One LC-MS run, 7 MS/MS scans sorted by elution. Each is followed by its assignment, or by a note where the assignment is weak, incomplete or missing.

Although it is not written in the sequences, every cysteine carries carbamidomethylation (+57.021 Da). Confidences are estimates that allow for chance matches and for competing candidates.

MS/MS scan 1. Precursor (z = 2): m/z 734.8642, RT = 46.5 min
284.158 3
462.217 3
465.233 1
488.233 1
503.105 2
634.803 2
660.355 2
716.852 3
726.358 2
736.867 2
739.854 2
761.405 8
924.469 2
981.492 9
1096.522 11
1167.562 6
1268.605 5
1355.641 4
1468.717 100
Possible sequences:
  ISTADGYTVVDAEK | 0.99
PTMs: none
Assignments: y4 462.217; y6 +VV 660.355; y7 +T 761.405; y8 +Y 924.469; y9 +G 981.492; y10 +D 1096.522; y11 +A 1167.562; y12 +T 1268.605; y12++ 634.803; y13 +S 1355.641; b5 488.233; b3-H2O 284.158; precursor-NH3++ 726.358; precursor 1468.717

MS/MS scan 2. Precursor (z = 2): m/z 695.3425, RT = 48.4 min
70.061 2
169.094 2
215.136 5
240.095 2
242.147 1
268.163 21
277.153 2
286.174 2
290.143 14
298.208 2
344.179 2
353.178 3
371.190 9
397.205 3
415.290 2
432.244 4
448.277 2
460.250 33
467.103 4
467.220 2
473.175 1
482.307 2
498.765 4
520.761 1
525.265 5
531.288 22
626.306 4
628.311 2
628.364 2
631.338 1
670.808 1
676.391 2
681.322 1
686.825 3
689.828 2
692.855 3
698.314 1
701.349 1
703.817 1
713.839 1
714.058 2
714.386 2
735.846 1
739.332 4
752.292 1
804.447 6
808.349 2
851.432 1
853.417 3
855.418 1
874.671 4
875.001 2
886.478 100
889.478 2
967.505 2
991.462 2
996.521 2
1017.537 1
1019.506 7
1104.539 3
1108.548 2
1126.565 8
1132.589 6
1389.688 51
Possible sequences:
  ENDNIQDISTLK | 0.90
PTMs: none
Assignments: y4 448.277; y6 +DI 676.391; y7 +Q 804.447; precursor-NH3++ 686.825; precursor 1389.688

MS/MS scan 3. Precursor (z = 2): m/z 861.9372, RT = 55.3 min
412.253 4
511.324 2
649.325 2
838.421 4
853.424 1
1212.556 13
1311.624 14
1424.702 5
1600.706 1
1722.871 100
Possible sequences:
  NALIVGDDLYTTNASR | 0.90
PTMs: none
Assignments: y6 649.325; y11 1212.556; y12 +V 1311.624; y13 +I 1424.702; b4 412.253; b5 +V 511.324; precursor-NH3++ 853.424; precursor 1722.871

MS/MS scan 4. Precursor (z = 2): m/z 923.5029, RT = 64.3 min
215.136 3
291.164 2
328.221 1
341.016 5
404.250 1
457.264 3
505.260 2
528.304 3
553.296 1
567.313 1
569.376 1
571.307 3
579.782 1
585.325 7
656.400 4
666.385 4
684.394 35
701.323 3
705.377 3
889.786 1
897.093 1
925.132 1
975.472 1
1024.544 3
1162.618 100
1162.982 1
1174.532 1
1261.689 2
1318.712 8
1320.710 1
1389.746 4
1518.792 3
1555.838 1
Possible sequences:
  TLIEAGVPSENIAFISGK | 0.90
PTMs: none
Assignments: y3 +SGK 291.164; y4 +I 404.250; y11 1162.618; y12 +V 1261.689; y13 +G 1318.712; y14 +A 1389.746; y15 +E 1518.792; b2 +TL 215.136; b3 +I 328.221; b4 +E 457.264; b5 +A 528.304; b6 +G 585.325; b7 +V 684.394; b15 1555.838; b6-H2O 567.313; b7-H2O 666.385; a7 656.400

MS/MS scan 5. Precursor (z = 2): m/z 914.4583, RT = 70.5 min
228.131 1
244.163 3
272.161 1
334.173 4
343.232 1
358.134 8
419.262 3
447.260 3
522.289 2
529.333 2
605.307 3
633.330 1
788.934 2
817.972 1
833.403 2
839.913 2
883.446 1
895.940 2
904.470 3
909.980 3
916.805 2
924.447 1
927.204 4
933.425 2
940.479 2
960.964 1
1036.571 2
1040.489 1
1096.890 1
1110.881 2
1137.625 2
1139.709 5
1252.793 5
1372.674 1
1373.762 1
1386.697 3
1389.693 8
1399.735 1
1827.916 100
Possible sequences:
  NLNSDFTGSSGLIFDIK | 0.90
PTMs: none
Assignments: y4 522.289; y10 1036.571; y11 +T 1137.625; y13 +DF 1399.735; b2 +NL 228.131; precursor 1827.916

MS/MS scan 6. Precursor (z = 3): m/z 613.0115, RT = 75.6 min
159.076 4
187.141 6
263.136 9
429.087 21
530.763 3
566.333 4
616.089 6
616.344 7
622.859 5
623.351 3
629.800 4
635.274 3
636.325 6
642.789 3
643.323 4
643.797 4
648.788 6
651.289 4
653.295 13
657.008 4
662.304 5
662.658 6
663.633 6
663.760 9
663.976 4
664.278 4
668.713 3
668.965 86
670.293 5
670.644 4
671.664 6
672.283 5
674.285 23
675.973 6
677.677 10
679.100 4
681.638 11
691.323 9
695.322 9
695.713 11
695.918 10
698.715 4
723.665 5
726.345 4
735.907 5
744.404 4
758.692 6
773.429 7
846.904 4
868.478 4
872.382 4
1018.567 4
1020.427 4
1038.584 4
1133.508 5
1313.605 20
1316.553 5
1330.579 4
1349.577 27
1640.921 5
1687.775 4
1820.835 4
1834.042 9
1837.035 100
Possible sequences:
  VPAVATFIVAESHLLNR | 0.90
PTMs: none
Assignments: y7 868.478; y9 +VA 1038.584; y13++ 735.907; y15 +AV 1640.921; precursor 1837.035

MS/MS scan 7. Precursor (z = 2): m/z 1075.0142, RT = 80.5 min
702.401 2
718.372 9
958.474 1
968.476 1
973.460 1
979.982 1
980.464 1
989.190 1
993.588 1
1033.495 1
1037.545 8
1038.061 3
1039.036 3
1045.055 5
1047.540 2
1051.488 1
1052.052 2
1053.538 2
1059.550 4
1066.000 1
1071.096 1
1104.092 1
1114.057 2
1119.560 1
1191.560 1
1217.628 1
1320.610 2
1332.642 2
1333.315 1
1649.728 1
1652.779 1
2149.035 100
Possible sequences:
  SIVSIDDVETEDFYEIFK | 0.60
Assignments: y9 1191.560; y10 +E 1320.610; y13 +DDV 1649.728; b9 958.474; precursor-H2O++ 1066.000; precursor 2149.035

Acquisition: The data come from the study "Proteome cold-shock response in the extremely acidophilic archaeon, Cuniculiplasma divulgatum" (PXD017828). Species of origin: Cuniculiplasma divulgatum. The sample: strain: S5 (JCM 30642T); material: cells; medium: modified DSMZ medium 88. Protease: trypsin.